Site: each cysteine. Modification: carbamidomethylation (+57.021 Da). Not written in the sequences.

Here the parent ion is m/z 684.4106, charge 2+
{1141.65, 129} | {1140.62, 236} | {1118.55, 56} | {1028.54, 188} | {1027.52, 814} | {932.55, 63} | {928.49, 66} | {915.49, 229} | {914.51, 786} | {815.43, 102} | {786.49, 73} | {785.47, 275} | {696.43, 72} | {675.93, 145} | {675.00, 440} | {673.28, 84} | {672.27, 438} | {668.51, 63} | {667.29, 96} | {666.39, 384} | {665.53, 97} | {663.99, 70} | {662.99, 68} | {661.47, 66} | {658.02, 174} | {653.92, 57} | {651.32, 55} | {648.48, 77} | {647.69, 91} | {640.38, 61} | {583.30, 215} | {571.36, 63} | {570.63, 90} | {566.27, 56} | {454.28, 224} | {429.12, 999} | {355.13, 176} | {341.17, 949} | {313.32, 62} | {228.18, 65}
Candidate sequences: {"NLLIELPVELSK": 0.90}
Modifications: none
Elemental formula: C63H110N14O19
Calculated mass: 1366.8072 Da
Backbone bonds with an ion: 5 of 11
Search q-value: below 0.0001
Stretches of unproven order: N1-L2, P7-K12
Fragment ions:
b2: 228.18
a3: 313.32
b3: 341.17
b4: 454.28
b5-NH3: 566.27
b5: 583.30
y6: 672.27
y6 isotope: 673.28
precursor-H2O²⁺: 675.00
b6: 696.43
y7: 785.47
y7 isotope: 786.49
y8: 914.51
y8 isotope: 915.49
y9: 1027.52
y9 isotope: 1028.54
y10: 1140.62
y10 isotope: 1141.65

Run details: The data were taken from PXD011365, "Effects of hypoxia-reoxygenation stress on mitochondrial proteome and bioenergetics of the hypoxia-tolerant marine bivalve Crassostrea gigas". Origin (species): Magallana gigas. The proteins underwent trypsin digestion. MS2 resolution: low (0.5 m/z tolerance).